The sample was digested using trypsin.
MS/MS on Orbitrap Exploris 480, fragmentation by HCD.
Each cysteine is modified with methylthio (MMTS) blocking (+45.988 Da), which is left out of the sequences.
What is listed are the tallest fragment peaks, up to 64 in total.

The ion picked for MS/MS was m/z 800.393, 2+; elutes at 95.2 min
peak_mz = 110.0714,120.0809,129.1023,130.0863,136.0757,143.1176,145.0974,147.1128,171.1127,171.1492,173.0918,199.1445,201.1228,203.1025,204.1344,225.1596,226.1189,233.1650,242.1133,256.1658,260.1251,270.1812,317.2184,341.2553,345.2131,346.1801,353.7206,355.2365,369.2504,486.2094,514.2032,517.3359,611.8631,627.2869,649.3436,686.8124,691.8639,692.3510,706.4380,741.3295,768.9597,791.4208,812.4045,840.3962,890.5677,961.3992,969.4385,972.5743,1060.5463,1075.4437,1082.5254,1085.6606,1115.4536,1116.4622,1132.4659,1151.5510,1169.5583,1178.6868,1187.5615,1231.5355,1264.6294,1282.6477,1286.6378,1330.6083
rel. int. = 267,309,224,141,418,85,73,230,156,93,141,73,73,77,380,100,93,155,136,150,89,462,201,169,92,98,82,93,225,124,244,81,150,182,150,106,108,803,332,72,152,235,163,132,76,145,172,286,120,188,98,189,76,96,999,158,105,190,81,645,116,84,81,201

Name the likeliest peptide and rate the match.
IGVVVGNCYGFVGNR [confident, 99%]

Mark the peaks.
y10 = 1132.4659; y11 = 1231.5355; b3 = 270.1812; imm Y = 136.0757; imm F = 120.0809; b4 = 369.2504; y12 = 1330.6083; y9 = 1075.4437; a4 = 341.2553; y7 = 812.4045; b2 = 171.1127; GVV internal = 256.1658; y6 = 649.3436; y8 = 961.3992; y3 = 346.1801; GVVV internal = 355.2365; a2 = 143.1176

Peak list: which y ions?
y3, y6, y7, y8, y9, y10, y11 and y12.